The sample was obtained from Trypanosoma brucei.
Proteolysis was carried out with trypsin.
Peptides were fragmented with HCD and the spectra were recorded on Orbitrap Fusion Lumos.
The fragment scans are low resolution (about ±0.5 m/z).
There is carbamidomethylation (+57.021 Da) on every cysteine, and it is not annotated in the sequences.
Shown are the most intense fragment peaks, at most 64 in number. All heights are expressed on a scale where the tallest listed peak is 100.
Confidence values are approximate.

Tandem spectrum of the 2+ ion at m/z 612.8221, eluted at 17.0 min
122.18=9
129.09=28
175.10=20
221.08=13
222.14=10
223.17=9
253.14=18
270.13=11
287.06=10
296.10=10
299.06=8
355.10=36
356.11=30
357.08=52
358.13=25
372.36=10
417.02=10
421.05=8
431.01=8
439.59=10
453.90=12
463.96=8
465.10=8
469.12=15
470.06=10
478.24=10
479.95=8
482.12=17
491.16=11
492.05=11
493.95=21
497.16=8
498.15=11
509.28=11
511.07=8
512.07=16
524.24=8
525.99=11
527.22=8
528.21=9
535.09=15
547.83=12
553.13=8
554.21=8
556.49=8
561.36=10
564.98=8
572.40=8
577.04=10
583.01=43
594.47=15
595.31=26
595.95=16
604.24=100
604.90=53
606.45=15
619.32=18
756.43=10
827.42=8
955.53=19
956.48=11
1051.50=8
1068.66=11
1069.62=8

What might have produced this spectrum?
LRQAHHYSGR (high)

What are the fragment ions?
175.10 y1 | 482.12 y4 | 619.32 y5 | 756.43 y6 | 827.42 y7 | 955.53 y8 | 478.24 y8++ | 556.49 y9++ | 270.13 b2 | 469.12 b4 | 606.45 b5 | 465.10 y4-NH3 | 253.14 b2-NH3 | 604.24 p-H2O++ | 956.48 y8 iso1

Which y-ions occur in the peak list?
y1, y4, y5, y6, y7, y8 and y9.

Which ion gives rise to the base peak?
The m/z 604.24 peak is p-H2O++, meaning the whole peptide after loss of water.

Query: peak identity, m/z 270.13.
m/z 270.13 is due to b2, that is, the first 2 residues (LR), charge 1+.